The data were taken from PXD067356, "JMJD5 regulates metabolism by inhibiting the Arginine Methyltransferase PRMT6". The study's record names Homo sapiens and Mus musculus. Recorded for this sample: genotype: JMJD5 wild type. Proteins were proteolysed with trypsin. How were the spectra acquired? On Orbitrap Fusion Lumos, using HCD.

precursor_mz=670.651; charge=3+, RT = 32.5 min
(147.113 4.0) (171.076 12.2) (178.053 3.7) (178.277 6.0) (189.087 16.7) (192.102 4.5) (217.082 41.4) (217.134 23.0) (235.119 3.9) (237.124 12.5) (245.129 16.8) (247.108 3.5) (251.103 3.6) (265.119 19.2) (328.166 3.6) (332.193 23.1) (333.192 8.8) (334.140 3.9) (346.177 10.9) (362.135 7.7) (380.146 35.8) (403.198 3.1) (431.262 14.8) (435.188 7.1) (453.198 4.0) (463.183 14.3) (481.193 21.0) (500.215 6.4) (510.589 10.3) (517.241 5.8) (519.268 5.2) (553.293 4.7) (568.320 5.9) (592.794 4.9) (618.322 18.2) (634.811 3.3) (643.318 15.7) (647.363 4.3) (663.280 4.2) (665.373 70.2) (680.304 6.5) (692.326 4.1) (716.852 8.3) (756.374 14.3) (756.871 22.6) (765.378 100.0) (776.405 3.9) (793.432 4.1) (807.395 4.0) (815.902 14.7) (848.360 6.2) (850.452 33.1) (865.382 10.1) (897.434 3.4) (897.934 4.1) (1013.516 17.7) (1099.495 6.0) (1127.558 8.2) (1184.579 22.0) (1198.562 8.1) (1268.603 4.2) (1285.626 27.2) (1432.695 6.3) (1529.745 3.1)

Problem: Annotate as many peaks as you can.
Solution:
m/z 147.113: y1 +K
m/z 332.193: y3 +GQ
m/z 431.262: y4 +V
m/z 568.320: y5 +H
m/z 665.373: y6 +P
m/z 333.192: y6^2
m/z 793.432: y7 +Q
m/z 850.452: y8 +G
m/z 1013.516: y9 +Y
m/z 1127.558: y10 +N
m/z 1184.579: y11 +G
m/z 592.794: y11^2
m/z 1285.626: y12 +T
m/z 643.318: y12^2
m/z 1432.695: y13 +F
m/z 716.852: y13^2
m/z 1529.745: y14 +P
m/z 765.378: y14^2
m/z 815.902: y15^2 +T
m/z 897.434: y16^2 +Y
m/z 217.082: b2 +TD
m/z 380.146: b3 +Y
m/z 481.193: b4 +T
m/z 776.405: y7-NH3
m/z 1268.603: y12-NH3
m/z 634.811: y12-NH3^2
m/z 756.374: y14-H2O^2
m/z 756.871: y14-NH3^2
m/z 807.395: y15-NH3^2
m/z 362.135: b3-H2O
m/z 463.183: b4-H2O
m/z 189.087: a2
m/z 453.198: a4
m/z 217.134: internal PF-CO
m/z 235.119: internal PH
m/z 237.124: internal YT-CO
m/z 245.129: internal PF
m/z 247.108: internal YT-H2O
m/z 265.119: internal YT
m/z 328.166: internal TPF-H2O
m/z 346.177: internal TPF
m/z 403.198: internal PFTG
m/z 517.241: internal PFTGN
m/z 519.268: internal PHVGQ
m/z 680.304: internal PFTGNY
m/z 897.934: y16^2 13C

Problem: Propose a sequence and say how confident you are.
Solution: {"TDYTPFTGNYGQPHVGQK": "firm, 99%"}

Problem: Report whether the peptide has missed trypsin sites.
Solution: Missed cleavages: none.

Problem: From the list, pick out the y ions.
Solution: y1, y3, y4, y5, y6, y7, y8, y9, y10, y11, y12, y13, y14, y15 and y16.

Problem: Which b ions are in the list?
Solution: b2, b3 and b4.

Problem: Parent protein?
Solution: Transcription regulator protein BACH2 (BACH2, Q9BYV9, Homo sapiens), residues 383 to 400.